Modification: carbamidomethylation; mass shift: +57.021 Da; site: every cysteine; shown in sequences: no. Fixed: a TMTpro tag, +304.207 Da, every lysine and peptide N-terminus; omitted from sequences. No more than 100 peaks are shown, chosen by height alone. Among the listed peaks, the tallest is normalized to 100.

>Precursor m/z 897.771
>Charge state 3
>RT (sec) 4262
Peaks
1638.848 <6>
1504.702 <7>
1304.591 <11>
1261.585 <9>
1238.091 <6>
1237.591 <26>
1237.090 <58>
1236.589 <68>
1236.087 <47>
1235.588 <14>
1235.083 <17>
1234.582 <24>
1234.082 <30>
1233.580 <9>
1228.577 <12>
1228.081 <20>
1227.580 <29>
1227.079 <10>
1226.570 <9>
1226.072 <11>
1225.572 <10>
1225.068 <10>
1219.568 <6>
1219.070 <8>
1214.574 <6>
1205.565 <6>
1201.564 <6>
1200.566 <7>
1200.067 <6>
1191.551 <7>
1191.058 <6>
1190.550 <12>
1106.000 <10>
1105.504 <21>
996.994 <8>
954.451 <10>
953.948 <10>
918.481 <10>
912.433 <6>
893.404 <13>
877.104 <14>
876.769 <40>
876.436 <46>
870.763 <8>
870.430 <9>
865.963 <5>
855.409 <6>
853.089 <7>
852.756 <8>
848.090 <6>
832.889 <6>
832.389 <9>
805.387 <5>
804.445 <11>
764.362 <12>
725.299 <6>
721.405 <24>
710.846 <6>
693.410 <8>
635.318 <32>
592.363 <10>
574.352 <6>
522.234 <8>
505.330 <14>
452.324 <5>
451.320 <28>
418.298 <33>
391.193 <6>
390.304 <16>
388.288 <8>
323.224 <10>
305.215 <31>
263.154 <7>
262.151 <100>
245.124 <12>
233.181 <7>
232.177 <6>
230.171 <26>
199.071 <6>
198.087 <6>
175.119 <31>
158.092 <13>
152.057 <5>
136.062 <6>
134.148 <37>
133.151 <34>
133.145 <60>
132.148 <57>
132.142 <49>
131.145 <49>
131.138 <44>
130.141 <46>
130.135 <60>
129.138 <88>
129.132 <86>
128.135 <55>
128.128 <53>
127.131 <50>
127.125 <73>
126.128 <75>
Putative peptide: LSSEM[Oxidation]NTSTVNSAREELMESR
Probability correct: 99%
Mods: oxidation on M5
Share of listed intensity explained: 67%
Bonds covered: 14 of 20
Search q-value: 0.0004
Protein: Lamin-B1 (Lmnb1, P14733)
Observed mass: 2690.291 Da
Identified fragments:
reporter ion 126.128
reporter ion 127.125
reporter ion 127.131
reporter ion 128.128
reporter ion 128.135
reporter ion 129.132
reporter ion 129.138
reporter ion 130.135
reporter ion 130.141
reporter ion 131.138
reporter ion 131.145
reporter ion 132.142
reporter ion 132.148
reporter ion 133.145
reporter ion 133.151
reporter ion 134.148
y1-NH3 158.092
y1 175.119
y2-NH3 245.124
y2 262.151
y2 iso1 263.154
tag ion 305.215
a1 390.304
y3 391.193
b1 418.298
b2 505.330
y4 522.234
b3-H2O 574.352
b3 592.363
y5 635.318
a4 693.410
y12^2 710.846
b4 721.405
y6 764.362
b5-CH4SO 804.445
y15^2 855.409
prec-CH4SO^3 876.436
prec-CH4SO^3 iso1 876.769
prec-CH4SO^3 iso2 877.104
y7 893.404
y16^2 912.433
b6-CH4SO 918.481
y10-NH3 1190.550
y10-NH3 iso1 1191.551
y11-NH3 1304.591
y13-NH3 1504.702

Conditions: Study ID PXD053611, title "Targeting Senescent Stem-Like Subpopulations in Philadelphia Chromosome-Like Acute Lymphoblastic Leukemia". Source organism: Mus musculus. Conditions of this sample: run type: fraction series; material: leukemia cells from xenograft; health: CRLF2-rearranged Ph-like B-cell acute lymphoblastic leukemia; treatment: ruxolitinib in vivo; extract: TiO2 phosphopeptide enrichment; mixed channels: ruxolitinib 0, 3, 7, 28, 56 days in two xenograft models; fraction: 13. The proteins underwent trypsin digestion. The instrument was Q Exactive HF, and the fragmentation method was HCD.